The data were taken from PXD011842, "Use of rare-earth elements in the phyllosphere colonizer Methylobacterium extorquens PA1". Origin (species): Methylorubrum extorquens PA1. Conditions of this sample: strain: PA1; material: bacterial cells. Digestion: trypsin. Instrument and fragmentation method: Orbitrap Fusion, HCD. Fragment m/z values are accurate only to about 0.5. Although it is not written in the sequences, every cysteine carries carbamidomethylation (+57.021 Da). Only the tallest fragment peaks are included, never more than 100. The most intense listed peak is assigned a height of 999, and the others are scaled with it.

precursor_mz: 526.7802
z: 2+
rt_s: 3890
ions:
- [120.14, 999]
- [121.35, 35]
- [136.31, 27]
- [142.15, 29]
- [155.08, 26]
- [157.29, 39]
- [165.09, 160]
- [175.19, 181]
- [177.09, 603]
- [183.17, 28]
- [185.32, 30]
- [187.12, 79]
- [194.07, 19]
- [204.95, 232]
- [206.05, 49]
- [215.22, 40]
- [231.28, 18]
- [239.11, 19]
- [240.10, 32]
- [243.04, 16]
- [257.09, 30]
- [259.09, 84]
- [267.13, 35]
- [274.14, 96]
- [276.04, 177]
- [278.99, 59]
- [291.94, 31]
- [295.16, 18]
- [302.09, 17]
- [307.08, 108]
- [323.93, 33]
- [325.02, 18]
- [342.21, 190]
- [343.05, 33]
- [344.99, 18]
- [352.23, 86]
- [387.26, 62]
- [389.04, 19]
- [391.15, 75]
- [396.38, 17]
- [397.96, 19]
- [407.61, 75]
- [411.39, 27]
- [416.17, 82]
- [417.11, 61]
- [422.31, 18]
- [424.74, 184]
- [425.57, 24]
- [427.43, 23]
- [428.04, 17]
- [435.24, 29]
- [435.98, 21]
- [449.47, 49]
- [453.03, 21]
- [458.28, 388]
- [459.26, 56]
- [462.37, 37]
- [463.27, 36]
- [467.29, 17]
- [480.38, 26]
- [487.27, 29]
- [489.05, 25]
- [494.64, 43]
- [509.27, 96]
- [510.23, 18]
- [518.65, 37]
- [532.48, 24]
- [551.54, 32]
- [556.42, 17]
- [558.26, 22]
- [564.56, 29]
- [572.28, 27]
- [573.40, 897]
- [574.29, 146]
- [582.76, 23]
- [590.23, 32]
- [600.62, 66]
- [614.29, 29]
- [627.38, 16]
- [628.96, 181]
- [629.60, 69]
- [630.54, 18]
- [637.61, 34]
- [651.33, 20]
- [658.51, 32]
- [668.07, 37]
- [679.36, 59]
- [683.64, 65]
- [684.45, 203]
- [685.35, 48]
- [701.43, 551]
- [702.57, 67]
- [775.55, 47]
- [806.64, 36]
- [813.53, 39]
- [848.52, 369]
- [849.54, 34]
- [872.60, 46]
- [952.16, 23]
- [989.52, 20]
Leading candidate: GFFQDALVR
ID confidence: 99%
Could also be: none
Modifications: none
Elemental formula: C49H73N13O13
Calculated monoisotopic mass: 1051.5451 Da
Share of listed intensity explained: 63%
Cleavages seen: 7 of 8
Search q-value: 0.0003
Peak assignments: Imm-F 120.14, y5 573.40, a2 177.09, y6 701.43, y4 458.28, y7 848.52, b2 204.95, y6-NH3 684.45, y6-H2O²⁺ 342.21, y7²⁺ 424.74, y1 175.19, y5 iso1 574.29, y2 274.14, b3 352.23, b2-H2O 187.12, y6 iso1 702.57, y3 387.26, y4 iso1 459.26, y6-NH3 iso1 685.35, y7 iso1 849.54, b4 480.38